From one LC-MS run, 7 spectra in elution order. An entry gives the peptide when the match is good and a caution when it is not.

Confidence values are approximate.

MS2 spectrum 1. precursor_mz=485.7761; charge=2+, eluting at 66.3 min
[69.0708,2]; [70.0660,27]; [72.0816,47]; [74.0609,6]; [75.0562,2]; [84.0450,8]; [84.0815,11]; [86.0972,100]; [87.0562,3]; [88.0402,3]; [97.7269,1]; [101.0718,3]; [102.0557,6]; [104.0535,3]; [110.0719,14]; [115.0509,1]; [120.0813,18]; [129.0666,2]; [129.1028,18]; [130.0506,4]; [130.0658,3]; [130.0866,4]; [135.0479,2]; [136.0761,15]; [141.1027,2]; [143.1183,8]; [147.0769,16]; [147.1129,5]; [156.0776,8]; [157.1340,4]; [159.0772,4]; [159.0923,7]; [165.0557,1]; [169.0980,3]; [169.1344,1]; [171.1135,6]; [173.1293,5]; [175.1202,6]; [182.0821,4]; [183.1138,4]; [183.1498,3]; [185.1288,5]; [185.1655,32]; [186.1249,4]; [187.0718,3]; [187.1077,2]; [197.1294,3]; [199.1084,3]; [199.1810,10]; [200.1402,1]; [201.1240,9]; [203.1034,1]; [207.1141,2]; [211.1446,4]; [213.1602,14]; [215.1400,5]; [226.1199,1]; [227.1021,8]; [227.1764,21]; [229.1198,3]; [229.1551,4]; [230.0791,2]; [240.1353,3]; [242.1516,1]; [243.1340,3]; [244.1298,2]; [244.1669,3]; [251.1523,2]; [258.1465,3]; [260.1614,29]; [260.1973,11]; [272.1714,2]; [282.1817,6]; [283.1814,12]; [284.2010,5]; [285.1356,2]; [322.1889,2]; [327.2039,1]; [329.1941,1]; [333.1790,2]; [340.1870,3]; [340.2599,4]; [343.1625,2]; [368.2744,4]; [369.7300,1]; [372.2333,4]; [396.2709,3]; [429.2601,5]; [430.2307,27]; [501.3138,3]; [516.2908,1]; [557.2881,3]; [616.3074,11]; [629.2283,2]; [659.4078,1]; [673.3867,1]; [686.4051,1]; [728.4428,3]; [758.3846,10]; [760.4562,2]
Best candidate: VIAAWPGKE
Estimated probability: 0.50
Fragment matches: 70.07 = imm(P), 72.08 = imm(V), 84.05 = imm(E-H2O), 84.08 = imm(K-NH3), 86.10 = imm(L/I), 102.06 = imm(E), 130.05 = y1-H2O, 157.13 = internal IA-CO, 159.09 = imm(W), 185.13 = internal IA, 185.17 = a2, 186.12 = internal GK, 213.16 = b2, 258.15 = y2-H2O, 284.20 = b3, 333.18 = y3, 430.23 = y4, 616.31 = y5, 758.38 = y7

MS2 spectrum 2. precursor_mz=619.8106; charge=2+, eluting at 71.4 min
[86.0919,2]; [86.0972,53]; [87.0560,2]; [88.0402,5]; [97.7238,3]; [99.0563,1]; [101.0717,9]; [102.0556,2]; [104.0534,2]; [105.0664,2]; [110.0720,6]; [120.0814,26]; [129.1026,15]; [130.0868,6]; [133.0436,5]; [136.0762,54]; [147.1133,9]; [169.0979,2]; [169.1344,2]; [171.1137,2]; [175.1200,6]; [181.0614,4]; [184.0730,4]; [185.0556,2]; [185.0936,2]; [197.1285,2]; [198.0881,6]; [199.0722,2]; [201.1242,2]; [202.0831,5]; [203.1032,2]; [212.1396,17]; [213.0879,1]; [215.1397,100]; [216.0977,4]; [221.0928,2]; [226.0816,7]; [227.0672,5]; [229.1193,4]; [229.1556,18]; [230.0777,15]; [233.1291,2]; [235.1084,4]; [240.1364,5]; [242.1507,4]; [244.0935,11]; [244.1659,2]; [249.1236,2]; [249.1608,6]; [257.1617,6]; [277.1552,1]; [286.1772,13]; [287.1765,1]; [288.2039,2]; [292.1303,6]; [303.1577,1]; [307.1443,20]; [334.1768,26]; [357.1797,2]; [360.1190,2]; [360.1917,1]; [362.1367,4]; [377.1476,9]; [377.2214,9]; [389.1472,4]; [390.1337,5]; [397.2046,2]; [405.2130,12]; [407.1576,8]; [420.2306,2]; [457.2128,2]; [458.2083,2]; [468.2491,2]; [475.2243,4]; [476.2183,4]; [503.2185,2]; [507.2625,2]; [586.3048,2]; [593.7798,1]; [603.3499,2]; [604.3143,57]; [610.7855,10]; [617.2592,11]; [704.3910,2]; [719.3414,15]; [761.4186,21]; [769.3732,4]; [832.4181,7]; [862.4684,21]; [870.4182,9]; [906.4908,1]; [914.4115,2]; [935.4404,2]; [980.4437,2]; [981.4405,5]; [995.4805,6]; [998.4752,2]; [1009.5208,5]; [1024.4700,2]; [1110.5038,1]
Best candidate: NDFTGTSEVLR
Estimated probability: 0.90
Fragment matches: 86.10 = imm(L/I), 87.06 = a1, 88.04 = imm(D), 102.06 = imm(E), 120.08 = imm(F), 175.12 = y1, 202.08 = a2, 230.08 = b2, 288.20 = y2, 360.12 = b3-NH3, 377.15 = b3, 603.35 = y5, 704.39 = y6, 761.42 = y7, 862.47 = y8

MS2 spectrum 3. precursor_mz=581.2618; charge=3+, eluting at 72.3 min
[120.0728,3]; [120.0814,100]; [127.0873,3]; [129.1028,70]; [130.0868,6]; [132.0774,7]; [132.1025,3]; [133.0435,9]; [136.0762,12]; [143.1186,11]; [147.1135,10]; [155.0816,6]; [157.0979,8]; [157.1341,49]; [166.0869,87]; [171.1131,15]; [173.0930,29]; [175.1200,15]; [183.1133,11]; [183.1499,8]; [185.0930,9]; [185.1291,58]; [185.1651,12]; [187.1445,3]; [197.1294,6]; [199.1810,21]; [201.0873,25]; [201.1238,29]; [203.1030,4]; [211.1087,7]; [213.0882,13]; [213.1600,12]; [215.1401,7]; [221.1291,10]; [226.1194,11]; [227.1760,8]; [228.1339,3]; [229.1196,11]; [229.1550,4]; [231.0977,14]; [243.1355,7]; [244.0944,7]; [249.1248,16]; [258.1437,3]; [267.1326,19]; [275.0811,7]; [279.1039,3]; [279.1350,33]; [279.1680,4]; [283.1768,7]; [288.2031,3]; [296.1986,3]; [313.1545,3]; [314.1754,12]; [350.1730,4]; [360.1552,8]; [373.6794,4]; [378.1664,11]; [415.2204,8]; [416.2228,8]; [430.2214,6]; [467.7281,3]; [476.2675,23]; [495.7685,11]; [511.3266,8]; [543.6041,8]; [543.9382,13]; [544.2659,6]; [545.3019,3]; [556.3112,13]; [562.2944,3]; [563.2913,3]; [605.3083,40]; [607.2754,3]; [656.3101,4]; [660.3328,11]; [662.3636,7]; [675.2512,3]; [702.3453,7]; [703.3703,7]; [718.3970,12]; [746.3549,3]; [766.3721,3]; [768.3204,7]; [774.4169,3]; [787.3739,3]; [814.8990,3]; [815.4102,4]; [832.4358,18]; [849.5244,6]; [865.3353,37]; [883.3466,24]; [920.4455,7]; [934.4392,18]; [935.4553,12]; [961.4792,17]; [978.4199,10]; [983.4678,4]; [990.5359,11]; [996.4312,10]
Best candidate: unidentified

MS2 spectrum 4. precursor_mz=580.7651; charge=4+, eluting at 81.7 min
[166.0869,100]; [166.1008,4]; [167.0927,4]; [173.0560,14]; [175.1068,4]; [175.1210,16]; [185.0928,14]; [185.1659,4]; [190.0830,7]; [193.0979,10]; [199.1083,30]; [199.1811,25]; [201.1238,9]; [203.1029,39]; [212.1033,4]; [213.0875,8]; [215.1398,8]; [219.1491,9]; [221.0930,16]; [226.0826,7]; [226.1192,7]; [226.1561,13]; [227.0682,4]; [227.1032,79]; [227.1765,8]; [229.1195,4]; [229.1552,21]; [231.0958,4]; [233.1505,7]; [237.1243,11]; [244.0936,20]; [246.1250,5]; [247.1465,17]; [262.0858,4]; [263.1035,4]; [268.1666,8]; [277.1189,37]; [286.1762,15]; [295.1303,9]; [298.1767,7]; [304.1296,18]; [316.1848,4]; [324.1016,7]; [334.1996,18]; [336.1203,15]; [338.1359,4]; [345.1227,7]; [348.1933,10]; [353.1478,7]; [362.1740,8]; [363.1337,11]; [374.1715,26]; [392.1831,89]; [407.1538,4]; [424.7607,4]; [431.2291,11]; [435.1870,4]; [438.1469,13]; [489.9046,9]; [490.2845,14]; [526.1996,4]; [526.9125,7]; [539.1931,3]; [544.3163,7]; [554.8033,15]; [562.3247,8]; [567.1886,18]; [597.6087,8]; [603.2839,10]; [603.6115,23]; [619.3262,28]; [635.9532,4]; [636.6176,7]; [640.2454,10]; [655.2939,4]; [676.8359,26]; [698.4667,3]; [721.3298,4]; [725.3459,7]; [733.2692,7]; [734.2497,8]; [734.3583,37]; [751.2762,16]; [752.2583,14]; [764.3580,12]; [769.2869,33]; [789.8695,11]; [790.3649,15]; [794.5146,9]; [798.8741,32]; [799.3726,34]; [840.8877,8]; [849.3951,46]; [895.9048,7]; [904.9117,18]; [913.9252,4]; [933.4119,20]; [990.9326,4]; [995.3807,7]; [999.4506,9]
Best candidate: GTYGDQTEDDEEMKEFLRR isolated at M+1
Estimated probability: 0.99
Fragment matches: 175.12 = y1, 304.13 = b3-H2O, 336.12 = internal YGD, 424.76 = y6(2+), 489.90 = y11(3+), 490.28 = y7(2+), 554.80 = y8(2+), 619.33 = y9(2+), 676.84 = y10(2+), 725.35 = y11-H2O(2+), 734.36 = y11(2+), 789.87 = y12-H2O(2+), 790.36 = y12-NH3(2+), 798.87 = y12(2+), 799.37 = y12(2+) 13C, 840.89 = y13-NH3(2+), 849.40 = y13(2+), 904.91 = y14-NH3(2+), 990.93 = y16-NH3(2+), 999.45 = y16(2+)

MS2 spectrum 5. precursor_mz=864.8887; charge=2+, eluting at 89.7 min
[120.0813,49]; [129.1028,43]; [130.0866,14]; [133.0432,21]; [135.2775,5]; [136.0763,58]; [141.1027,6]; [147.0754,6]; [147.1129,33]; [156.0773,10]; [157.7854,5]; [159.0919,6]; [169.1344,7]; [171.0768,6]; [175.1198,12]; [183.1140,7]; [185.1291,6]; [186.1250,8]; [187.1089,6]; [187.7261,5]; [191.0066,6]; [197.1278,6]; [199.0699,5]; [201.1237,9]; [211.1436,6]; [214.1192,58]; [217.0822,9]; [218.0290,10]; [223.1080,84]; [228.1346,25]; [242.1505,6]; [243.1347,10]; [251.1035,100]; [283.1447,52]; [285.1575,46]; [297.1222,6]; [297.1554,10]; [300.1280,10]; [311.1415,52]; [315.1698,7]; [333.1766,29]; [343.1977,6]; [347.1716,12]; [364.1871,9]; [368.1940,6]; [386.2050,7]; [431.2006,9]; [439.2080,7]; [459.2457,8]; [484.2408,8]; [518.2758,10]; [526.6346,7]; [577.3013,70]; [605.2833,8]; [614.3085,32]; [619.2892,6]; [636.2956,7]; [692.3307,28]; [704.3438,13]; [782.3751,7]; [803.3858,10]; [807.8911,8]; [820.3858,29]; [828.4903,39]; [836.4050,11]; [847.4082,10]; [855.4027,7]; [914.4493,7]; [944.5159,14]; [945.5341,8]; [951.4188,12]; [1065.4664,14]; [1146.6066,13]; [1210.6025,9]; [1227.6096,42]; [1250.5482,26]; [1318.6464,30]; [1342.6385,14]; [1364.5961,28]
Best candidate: SYLN[Deamidated]GQNMQDPFGEK
Estimated probability: 0.60
Could also be: SYLNGQNMQDPFGEK isolated at M+1 (0.30)
The 1 Da shift has two readings: isotope or deamidation.
Fragment matches for the first candidate: 120.08 = imm(F), 129.10 = y1-H2O, 130.09 = y1-NH3, 136.08 = imm(Y), 147.11 = y1, 223.11 = a2, 251.10 = b2, 300.13 = internal GQN, 315.17 = y3-H2O, 333.18 = y3, 364.19 = b3, 577.30 = y5, 692.33 = y6, 820.39 = y7, 951.42 = y8, 1065.47 = y9, 1250.55 = y11

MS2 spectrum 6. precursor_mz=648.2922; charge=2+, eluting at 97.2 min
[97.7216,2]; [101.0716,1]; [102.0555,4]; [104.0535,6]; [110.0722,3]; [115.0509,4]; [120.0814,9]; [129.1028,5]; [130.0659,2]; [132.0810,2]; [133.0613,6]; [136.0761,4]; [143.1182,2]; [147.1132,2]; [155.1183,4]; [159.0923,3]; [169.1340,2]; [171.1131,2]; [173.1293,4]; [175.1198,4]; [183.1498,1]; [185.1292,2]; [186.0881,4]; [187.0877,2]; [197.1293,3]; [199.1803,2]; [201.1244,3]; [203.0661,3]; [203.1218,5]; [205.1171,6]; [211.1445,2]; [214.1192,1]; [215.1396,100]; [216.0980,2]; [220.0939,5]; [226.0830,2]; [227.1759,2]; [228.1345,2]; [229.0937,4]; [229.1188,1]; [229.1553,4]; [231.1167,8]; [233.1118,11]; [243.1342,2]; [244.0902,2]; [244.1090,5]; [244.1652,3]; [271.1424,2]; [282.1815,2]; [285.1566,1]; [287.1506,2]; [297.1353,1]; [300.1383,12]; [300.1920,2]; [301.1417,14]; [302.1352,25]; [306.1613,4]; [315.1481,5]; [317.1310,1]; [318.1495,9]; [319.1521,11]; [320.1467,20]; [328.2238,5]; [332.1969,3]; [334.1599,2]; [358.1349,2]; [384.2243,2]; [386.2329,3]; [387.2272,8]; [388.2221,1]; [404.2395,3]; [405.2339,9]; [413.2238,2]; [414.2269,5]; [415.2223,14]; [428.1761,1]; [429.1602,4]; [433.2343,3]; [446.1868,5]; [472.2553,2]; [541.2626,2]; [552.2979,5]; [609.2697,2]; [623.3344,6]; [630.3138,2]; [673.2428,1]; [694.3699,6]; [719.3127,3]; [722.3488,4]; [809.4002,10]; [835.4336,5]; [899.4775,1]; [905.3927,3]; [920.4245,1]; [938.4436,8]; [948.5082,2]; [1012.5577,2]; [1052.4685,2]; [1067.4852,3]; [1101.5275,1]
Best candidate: [Carbamyl]-ANEEDAAFVMR
Estimated probability: 0.90
Fragment matches: 102.06 = imm(E), 104.05 = imm(M), 115.05 = b1, 120.08 = imm(F), 175.12 = y1, 229.09 = b2, 306.16 = y2, 358.13 = b3, 405.23 = y3, 552.30 = y4, 623.33 = y5, 673.24 = b6, 694.37 = y6, 809.40 = y7, 920.42 = y8-H2O, 938.44 = y8, 1067.49 = y9

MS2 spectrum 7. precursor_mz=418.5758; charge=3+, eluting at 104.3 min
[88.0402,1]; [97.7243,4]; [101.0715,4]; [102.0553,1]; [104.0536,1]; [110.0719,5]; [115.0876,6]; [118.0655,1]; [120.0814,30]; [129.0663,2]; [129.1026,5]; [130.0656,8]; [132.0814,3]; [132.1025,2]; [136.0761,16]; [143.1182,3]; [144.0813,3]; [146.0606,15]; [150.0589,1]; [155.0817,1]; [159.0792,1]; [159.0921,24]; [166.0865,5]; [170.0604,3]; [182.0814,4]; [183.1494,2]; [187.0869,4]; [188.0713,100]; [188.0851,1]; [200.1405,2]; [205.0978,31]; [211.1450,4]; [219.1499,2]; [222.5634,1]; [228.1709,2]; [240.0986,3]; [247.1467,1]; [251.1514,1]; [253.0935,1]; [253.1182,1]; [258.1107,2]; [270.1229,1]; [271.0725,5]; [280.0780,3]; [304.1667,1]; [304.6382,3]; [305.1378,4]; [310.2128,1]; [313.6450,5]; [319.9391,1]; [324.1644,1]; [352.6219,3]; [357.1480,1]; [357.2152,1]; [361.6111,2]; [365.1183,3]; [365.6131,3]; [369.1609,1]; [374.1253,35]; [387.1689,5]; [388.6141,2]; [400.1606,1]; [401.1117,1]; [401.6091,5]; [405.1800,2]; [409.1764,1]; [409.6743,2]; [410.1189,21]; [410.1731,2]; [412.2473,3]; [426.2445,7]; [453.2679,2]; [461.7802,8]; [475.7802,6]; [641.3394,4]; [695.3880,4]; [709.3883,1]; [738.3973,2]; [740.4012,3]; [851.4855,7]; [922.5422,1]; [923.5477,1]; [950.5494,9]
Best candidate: LKDHFPLVVW
Estimated probability: 0.99
Fragment matches: 88.04 = imm(D), 110.07 = imm(H), 120.08 = imm(F), 159.09 = imm(W), 187.09 = y1-H2O, 205.10 = y1, 304.17 = y2, 310.21 = internal PLV, 357.22 = b3, 400.16 = internal DHF, 426.24 = b7(2+), 475.78 = b8(2+), 641.34 = b5, 738.40 = b6, 851.49 = b7, 950.55 = b8

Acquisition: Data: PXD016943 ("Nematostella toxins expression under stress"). The sample under study is from Nematostella vectensis. Recorded for this sample: material: whole polyps (3 females pooled); strain: North Carolina population; treatment: control (20 °C, normal conditions). Digestion protease: trypsin. Instrument used: Q Exactive. Fragmentation used: HCD.